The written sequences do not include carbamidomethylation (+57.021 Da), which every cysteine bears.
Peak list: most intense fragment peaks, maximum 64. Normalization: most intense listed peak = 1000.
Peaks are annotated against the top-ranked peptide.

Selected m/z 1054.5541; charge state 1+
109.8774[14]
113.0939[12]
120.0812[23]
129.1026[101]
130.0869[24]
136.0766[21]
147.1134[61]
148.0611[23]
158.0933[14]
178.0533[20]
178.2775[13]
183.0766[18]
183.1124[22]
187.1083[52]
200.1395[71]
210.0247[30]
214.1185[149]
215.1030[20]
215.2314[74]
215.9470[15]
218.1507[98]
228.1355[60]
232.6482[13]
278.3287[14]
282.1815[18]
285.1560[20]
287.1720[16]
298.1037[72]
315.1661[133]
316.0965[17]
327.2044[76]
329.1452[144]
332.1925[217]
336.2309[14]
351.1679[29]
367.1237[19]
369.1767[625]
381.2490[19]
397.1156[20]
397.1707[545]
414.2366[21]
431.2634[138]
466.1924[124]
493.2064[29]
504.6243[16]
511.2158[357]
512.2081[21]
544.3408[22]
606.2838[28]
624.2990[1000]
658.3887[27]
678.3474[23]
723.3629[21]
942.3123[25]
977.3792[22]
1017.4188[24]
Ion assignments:
147.1134 → y1
218.1507 → y2
332.1925 → y3
431.2634 → y4
544.3408 → y5
658.3887 → y6
183.0766 → b2
298.1037 → b3
397.1707 → b4
511.2158 → b5
624.2990 → b6
723.3629 → b7
129.1026 → y1-H2O
200.1395 → y2-H2O
493.2064 → b5-H2O
606.2838 → b6-H2O
369.1767 → a4
187.1083 → DV-CO internal
214.1185 → VN internal
215.1030 → DV internal
228.1355 → NL internal
285.1560 → VNA internal
327.2044 → VNL internal
329.1452 → DVN internal
Best hit: (pyro)-QADVNLVNAK
Conf.: 99%
Formula: C45H75N13O16; Monoisotopic mass: 1053.5455 Da; Error: +1.3 ppm; Protein match: D-3-phosphoglycerate dehydrogenase (Phgdh, Q61753); Position in protein: 385-394; Species: Mus musculus; Precursor neutral mass: 1053.547 Da; Residues whose order the peaks leave open: Q1-A2

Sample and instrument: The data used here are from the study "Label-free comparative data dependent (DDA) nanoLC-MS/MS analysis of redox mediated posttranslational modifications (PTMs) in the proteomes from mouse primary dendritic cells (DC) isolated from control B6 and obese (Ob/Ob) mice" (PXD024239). The sample derives from Mus musculus. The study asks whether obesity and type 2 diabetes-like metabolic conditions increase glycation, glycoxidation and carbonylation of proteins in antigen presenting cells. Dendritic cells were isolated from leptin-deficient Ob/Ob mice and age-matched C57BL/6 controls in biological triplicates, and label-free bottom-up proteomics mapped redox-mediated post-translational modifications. The peptides result from digestion with trypsin. Spectra from Q Exactive HF.